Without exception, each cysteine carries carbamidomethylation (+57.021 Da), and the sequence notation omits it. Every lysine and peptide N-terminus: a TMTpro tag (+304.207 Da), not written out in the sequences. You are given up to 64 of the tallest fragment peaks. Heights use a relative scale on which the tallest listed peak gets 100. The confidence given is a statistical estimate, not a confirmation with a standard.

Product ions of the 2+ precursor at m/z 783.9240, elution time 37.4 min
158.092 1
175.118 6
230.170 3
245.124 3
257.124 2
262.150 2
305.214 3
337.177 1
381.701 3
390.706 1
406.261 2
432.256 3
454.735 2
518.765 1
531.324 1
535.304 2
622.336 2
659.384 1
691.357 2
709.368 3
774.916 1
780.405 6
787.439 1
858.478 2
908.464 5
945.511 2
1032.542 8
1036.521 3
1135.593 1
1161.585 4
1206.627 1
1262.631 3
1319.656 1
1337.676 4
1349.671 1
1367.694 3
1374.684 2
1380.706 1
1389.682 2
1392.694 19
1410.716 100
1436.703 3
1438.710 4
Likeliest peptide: TESSAQQVAVSR
Posterior probability: 99%
Modifications: only the fixed ones
Chemical formula: C58[13C]7H112N18[15N]2O24
Calculated mass: 1565.8334 Da
Precursor mass error: +0.0 ppm
Neutral mass: 1565.833 Da
Identified fragments: 1032.54 y10; 175.12 y1; 780.41 b5; 908.46 b6; 1161.59 y11; 709.37 b4; 1036.52 b7; 432.26 y4; 305.21 cleaved tag; 245.12 y2-NH3; 262.15 y2; 945.51 y9; 406.26 b1; 858.48 y8; 691.36 b4-H2O; 535.30 b2; 622.34 b3; 531.32 y5; 787.44 y7; 158.09 y1-NH3; 1206.63 b9; 774.92 prec-H2O(2+); 659.38 y6; 1135.59 b8

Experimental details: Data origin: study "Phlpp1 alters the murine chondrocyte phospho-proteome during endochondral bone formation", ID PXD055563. Species of origin: Mus musculus. Recorded for this sample: material: chondrocytes; extract: total protein (unenriched); fraction: 03. The protease here was trypsin. The instrument was Orbitrap Fusion Lumos.